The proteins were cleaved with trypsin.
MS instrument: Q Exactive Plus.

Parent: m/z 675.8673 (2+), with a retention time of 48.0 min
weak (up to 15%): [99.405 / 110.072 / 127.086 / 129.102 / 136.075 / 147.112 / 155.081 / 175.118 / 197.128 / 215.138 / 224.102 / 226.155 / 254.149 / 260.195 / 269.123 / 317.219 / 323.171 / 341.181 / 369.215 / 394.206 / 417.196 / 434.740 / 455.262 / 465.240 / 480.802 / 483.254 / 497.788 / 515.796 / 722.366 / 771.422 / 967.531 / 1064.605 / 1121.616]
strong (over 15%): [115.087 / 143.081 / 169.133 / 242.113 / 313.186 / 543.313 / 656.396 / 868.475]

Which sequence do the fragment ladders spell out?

The 2+ precursor ion, m/z 675.8673, has neutral mass 1349.720 Da.

The y series is read from the C-terminus and starts from water plus a proton (19.018):
y1 147.112: +128.094 = K
y2 260.195: +113.083 = L/I
y3 317.219: +57.024 = G
y5 543.313: +226.094 = possibly E + P
y6 656.396: +113.083 = L/I
y7 771.422: +115.026 = D
y8 868.475: +97.053 = P
y ion 1121.616: +253.141 = possibly P + R
Step from the last y ion to MH+: 229.11 = possibly Q + T

Reading the b ions from the N-terminus, with a proton (1.007) as the start:
b2 143.081: +142.074 = a mass that would fit A + A
b ion 483.254: +340.173 = an open gap

Across the two ladders, b 143.081 to the complement of y 1121.616: 87.04 = S

From these steps alone: {142.074}S{253.141}PDL{226.094}GLK. I and L are not distinguished.

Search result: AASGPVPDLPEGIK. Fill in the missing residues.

142.074 Da is AA, whose residues add up to 142.074.
253.141 Da is GPV, whose residues add up to 253.143.
226.094 Da is PE, whose residues add up to 226.095.
Its calculated mass is 1349.719 Da, and the precursor gives 1349.720.

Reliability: almost certain
Interpreted peaks:
y1+	147.112
y2+	260.195
y3+	317.219
y5+	543.313
y6+	656.396
y7+	771.422
y8+	868.475
y8++	434.740
y11+	1121.616
b2+	143.081
b6+	483.254
y1-H2O+	129.102
b4-H2O+	269.123
b6-H2O+	465.240
a2+	115.087
a6+	455.262
internal GP-CO	127.086
internal GP	155.081
internal PV-CO	169.133
internal PV	197.128
internal SGP-H2O	224.102
internal SGP	242.113
internal GPV	254.149
internal SGPV	341.181